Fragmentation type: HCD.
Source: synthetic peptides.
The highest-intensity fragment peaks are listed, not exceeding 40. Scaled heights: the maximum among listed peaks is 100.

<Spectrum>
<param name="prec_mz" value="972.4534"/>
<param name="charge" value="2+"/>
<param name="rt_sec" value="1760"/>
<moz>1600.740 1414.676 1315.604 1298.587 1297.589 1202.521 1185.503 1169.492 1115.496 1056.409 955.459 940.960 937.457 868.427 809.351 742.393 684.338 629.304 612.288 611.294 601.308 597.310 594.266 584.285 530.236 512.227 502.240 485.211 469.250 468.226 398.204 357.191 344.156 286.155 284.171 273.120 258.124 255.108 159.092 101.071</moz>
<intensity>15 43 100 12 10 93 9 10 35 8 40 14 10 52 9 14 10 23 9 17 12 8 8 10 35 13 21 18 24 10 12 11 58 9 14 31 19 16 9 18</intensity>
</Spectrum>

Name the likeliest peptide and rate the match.
  GSQAWVLSC[Carbamidomethyl]SPSSQGQHK (99%)

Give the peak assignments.
ion	m/z
y12	1315.604
y11	1202.521
b4	344.156
y8	868.427
y13	1414.676
y9	955.459
y10	1115.496
b5	530.236
b3	273.120
y4	469.250
b6	629.304
a5	502.240
int. AW	258.124
immonium Q	101.071
b6-H2O	611.294
b3-H2O	255.108
y14	1600.740
y2	284.171
b7	742.393
b5-H2O	512.227
y12-NH3	1298.587
a6	601.308
int. AWV	357.191
y6	684.338
y12-H2O	1297.589
y11-NH3	1185.503
int. WV	286.155
immonium W	159.092
y5	597.310

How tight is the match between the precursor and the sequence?
We calculate m/z 972.4551, so the error is -1.7 ppm.

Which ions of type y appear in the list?
y2, y4, y5, y6, y8, y9, y10, y11, y12, y13 and y14.

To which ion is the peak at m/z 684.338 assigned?
The ion y6 accounts for m/z 684.338: the last 6 residues (SQGQHK), charge 1+.

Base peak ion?
m/z 1315.604 is y12: the last 12 residues (LSCSPSSQGQHK), charge 1+.